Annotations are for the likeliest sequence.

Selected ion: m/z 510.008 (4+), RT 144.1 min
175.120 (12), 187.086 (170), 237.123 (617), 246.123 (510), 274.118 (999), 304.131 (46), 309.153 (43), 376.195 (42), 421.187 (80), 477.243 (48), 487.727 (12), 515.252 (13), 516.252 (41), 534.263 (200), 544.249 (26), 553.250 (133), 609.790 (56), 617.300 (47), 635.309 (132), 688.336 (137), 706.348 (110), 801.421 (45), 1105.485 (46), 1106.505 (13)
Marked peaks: 175.12 [y1], 376.20 [y3], 477.24 [y4], 534.26 [y5], 635.31 [y6], 706.35 [y7], 487.73 [b8^2], 1105.49 [b9], 553.25 [b9^2], 609.79 [b10^2], 516.25 [y5-H2O], 617.30 [y6-H2O], 309.15 [y6-H2O^2], 688.34 [y7-H2O], 801.42 [y8-H2O], 544.25 [b9-H2O^2]
Assignment: EKHSLTDYMIIATGTSNR [0.99]
Mods: none; Chemical formula: C86H141N25O30S; Bond coverage: 9 of 17; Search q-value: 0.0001; Protein: Ribosomal silencing factor RsfS (rsfS, Q88DL6); Species: Pseudomonas putida; Residues the ladder does not order: E1-Y8, S16-N17

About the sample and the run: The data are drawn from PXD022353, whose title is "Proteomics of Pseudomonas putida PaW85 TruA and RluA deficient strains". The sample was sourced from Pseudomonas putida KT2440. The sample: strain: PaW85 (KT2440 isogenic); material: whole cells; genotype: truA deletion; medium: M9 glucose + casamino acids; time: mid-log phase. Enzyme used for proteolysis: trypsin. The data come from LTQ Orbitrap XL.